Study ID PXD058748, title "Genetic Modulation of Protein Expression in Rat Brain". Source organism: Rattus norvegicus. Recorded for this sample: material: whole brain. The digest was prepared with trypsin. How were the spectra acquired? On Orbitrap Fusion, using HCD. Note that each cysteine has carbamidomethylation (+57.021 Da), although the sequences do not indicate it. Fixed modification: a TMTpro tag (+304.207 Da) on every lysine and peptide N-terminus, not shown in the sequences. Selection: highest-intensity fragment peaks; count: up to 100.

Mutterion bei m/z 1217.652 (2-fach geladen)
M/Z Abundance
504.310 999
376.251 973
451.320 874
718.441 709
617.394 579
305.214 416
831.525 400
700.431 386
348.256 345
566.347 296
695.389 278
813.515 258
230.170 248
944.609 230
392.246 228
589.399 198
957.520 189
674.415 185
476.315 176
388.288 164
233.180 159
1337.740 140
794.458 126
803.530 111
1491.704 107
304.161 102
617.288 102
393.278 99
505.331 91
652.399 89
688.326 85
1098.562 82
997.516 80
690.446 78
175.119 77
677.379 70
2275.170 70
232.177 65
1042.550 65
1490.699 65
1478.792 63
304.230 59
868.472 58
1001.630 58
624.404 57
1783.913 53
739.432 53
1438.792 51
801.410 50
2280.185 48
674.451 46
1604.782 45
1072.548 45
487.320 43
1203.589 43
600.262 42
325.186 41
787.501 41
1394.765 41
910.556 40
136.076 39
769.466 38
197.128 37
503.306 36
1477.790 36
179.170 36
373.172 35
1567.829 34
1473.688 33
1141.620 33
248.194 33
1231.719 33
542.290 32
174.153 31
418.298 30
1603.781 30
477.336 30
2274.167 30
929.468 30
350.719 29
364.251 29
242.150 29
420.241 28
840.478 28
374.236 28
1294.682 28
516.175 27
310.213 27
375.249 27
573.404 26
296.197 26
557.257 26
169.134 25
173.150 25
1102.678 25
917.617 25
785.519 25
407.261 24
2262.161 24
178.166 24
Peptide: AQLTLLGTEMDYVEDK
ID confidence: confident, 99%
Mods: only the fixed ones | Theoretical neutral mass: 2433.2958 Da | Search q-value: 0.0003 | Taxon: Rattus norvegicus
Explained peaks:
y1	451.32
y2	566.35
y3	695.39
y4	794.46
y5	957.52
y6	1072.55
y7	1203.59
y10	1490.70
y11	1603.78
b1	376.25
b2	504.31
b3	617.39
b4	718.44
b5	831.53
b6	944.61
b7	1001.63
b8	1102.68
b9	1231.72
b11	1477.79
y3-H2O	677.38
b4-H2O	700.43
b5-H2O	813.52
a1	348.26
a2	476.32
a3	589.40
a4	690.45
a5	803.53
internal-QL	242.15
immonium Y	136.08
cleaved tag	305.21
b11 iso1	1478.79
y10 iso1	1491.70
y11 iso1	1604.78